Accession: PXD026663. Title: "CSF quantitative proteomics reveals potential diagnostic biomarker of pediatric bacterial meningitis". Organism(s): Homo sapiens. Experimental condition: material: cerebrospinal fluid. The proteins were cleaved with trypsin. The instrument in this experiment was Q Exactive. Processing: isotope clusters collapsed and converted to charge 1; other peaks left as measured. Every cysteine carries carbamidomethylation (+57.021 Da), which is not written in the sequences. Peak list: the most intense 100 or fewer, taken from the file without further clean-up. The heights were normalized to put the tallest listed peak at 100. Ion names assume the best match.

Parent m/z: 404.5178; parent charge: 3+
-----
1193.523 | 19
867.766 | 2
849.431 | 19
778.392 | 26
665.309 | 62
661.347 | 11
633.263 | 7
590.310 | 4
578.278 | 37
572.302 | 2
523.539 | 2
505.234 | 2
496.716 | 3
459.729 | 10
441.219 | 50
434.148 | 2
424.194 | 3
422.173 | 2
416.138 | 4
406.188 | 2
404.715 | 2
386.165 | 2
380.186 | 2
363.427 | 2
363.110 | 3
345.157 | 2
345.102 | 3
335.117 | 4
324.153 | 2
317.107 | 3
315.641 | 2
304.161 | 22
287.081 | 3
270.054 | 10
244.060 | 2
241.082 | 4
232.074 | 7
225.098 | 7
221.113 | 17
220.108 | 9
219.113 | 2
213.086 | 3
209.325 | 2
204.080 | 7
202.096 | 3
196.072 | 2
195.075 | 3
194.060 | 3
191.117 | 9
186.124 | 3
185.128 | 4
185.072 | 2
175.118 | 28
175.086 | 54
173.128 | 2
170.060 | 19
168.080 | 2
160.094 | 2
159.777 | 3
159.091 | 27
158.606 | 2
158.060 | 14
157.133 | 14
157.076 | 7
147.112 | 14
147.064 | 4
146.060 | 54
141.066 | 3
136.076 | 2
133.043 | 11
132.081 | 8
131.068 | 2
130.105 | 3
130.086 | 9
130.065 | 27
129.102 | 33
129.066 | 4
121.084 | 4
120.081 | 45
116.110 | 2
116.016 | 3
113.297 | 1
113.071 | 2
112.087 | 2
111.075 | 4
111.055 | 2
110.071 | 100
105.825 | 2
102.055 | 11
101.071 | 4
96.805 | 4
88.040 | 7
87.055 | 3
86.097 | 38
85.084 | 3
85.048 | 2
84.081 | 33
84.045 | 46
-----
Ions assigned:
* 175.12 = y1
* 304.16 = y2
* 441.22 = y3
* 221.11 = y3++
* 578.28 = y4
* 665.31 = y5
* 778.39 = y6
* 849.43 = y7
* 505.23 = y8++
* 363.11 = b2
* 434.15 = b3
* 386.17 = b6++
* 424.19 = y3-NH3
* 324.15 = y5-H2O++
* 496.72 = y8-NH3++
* 345.10 = b2-H2O
* 416.14 = b3-H2O
* 175.09 = a1
* 335.12 = a2
* 157.13 = internal-AL-CO
* 185.13 = internal-AL
* 204.08 = internal-CA-CO
* 225.10 = internal-SH
* 232.07 = internal-CA
* 345.16 = internal-CAL
* 84.05 = imm(E-H2O)
* 86.10 = imm(L/I)
* 102.06 = imm(E)
* 110.07 = imm(H)
* 112.09 = imm(R-NH3)
* 133.04 = imm(C(cam))
* 159.09 = imm(W)
* 85.05 = imm(E-H2O) iso1
* 111.08 = imm(H) iso1
* 160.09 = imm(W) iso1
Assignment: W(ox)CALSHHER
Confidence in the match: 90%
Modifications: oxidation on W1 | Chemical formula: C51H74N18O15S | Theoretical neutral mass: 1210.5302 Da | Mass error: +1.1 ppm | Explained intensity: 58% | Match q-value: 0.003 | Protein: Serotransferrin (TF, P02787) | Position in protein: 363-371 | Taxon: Homo sapiens | Neutral mass: 1210.532 Da | Order taken from the database: none